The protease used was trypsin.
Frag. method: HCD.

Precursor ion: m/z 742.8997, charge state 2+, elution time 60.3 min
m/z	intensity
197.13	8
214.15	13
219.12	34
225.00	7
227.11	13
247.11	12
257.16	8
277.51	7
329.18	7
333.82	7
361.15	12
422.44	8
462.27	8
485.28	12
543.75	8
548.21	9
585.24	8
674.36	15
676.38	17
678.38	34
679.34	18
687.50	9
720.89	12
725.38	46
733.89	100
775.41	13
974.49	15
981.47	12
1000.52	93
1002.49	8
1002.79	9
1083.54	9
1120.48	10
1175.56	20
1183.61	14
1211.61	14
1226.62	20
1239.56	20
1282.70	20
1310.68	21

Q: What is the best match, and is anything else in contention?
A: QLSRPQTASNQVR
Assignment confidence: confident

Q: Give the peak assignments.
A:
- 733.89: precursor-18^2
- 1000.52: y9
- 1310.68: b12
- 1226.62: y11-17
- 674.36: y6
- 1211.61: b11
- 1183.61: a11
- 214.15: a2
- 775.41: y7
- 485.28: b4
- 1083.54: b10
- 257.16: y2-17
- 329.18: b3

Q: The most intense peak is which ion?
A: You are looking at precursor-18^2 at m/z 733.89, which corresponds to the whole peptide after loss of water.

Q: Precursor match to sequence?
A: The calculated m/z equals 742.9000; accordingly, the error equals -0.5 ppm.

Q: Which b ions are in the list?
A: b3, b4, b10, b11 and b12.